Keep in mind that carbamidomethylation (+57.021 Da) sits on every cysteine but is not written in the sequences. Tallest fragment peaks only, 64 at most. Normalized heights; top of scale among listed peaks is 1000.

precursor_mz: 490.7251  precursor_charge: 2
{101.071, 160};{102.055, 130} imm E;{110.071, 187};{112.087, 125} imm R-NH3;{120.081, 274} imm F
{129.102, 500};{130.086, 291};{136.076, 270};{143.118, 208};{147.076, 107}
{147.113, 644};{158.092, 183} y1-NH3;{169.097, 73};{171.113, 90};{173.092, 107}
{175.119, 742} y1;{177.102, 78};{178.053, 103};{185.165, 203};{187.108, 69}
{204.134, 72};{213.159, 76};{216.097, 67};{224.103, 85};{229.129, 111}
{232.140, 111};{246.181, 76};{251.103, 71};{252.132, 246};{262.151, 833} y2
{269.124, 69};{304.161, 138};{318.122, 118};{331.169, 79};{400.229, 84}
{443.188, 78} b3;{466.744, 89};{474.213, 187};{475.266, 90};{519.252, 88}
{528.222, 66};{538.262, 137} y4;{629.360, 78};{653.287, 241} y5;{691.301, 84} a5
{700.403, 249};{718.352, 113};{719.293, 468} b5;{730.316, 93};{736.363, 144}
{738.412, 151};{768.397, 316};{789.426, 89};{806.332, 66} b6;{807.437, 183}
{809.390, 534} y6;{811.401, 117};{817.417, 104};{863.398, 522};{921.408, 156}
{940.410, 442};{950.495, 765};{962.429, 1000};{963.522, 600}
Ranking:
  [Acetyl]-ERDFESR, probability 30%

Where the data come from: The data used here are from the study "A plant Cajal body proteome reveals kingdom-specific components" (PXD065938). The sample under study is from Nicotiana benthamiana. Sample details: material: leaf nuclear fractions and isolated Cajal bodies; extract: fluorescence-activated sorted nuclei and particles, crosslink reversed; method: label-free, Orbitrap Exploris 480, top20 HCD; pooled peak list. Peptides were generated by digestion with trypsin. Fragments with a clear isotope pattern were recalculated as singly charged ions.